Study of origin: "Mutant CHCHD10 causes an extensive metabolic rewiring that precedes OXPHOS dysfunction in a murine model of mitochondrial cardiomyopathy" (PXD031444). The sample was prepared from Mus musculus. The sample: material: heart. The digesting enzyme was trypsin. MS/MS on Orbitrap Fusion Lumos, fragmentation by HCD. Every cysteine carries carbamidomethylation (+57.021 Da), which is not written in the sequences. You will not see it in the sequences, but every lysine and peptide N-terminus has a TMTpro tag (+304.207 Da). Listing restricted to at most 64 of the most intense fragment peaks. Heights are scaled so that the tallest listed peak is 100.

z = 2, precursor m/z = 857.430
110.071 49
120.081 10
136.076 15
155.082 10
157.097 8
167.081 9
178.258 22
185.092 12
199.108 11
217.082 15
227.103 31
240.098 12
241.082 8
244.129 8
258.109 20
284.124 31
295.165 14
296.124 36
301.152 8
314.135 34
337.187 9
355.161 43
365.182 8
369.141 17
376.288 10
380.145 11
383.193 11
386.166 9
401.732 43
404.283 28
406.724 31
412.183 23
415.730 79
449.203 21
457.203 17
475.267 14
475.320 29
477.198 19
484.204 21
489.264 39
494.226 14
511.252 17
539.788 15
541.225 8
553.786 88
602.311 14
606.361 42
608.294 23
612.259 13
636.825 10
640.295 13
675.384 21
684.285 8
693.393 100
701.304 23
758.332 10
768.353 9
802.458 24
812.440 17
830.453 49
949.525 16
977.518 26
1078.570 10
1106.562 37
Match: VAMSHFEPSEYI [confident, 99%]
Modified residues: only the fixed ones; Calculated monoisotopic mass: 1712.8404 Da; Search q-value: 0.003; Precursor neutral mass: 1712.845 Da; Order not fixed by the main ion series: S9-E10, Y11-I12
Assigned peaks:
H immonium	110.07
F immonium	120.08
Y immonium	136.08
PS-CO internal	157.10
PS-H2O internal	167.08
PS internal	185.09
EP-CO internal	199.11
SE internal	217.08
EP internal	227.10
y2	295.17
EPS-H2O internal	296.12
EPS internal	314.14
a1	376.29
SEY internal	380.15
b1	404.28
b2	475.32
PSEY internal	477.20
b6^2	489.26
b7^2	553.79
b8^2	602.31
b3	606.36
y5	608.29
b9-H2O^2	636.83
b4-H2O	675.38
b4	693.39
a5	802.46
b5-H2O	812.44
b5	830.45
a6	949.53
b6	977.52
a7	1078.57
b7	1106.56